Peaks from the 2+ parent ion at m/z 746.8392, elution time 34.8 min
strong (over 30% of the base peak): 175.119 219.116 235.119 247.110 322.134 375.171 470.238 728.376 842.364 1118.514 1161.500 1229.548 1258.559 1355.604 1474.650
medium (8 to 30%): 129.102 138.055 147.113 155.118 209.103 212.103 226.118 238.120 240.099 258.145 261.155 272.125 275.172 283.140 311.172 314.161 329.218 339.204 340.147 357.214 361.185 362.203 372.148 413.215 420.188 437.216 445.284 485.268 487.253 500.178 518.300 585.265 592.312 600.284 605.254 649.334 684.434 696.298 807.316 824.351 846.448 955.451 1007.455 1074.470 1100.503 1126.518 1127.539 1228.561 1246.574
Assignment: M[Oxidation]VQYIEQDGHEK
Match probability: 0.99
Modified residues: oxidation on M1; Molecular formula: C63H97N17O23S; Theoretical neutral mass: 1491.6664 Da; Cleavages seen: 8 of 11; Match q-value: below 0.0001; Precursor neutral mass: 1491.664 Da; Order not fixed by the main ion series: M1-V2, E6-Q7, H10-E11
Peak labels:
147.113	y1
413.215	y3
470.238	y4
585.265	y5
842.364	y7
955.451	y8
1118.514	y9
1246.574	y10
247.110	b2
375.171	b3
129.102	y1-18
258.145	y2-18
696.298	y6-17
824.351	y7-18
1100.503	y9-18
1228.561	y10-18
1229.548	y10-17
311.172	b3-64
219.116	a2

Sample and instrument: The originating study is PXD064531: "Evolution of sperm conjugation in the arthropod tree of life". Sample details: organism: Cuerna striata; material: spermatostyles (pooled from several males); extract: SDS-PAGE gel slice, in-gel tryptic digest; fraction: gel slice 4. The protease used was trypsin. Acquired on Orbitrap Fusion Lumos.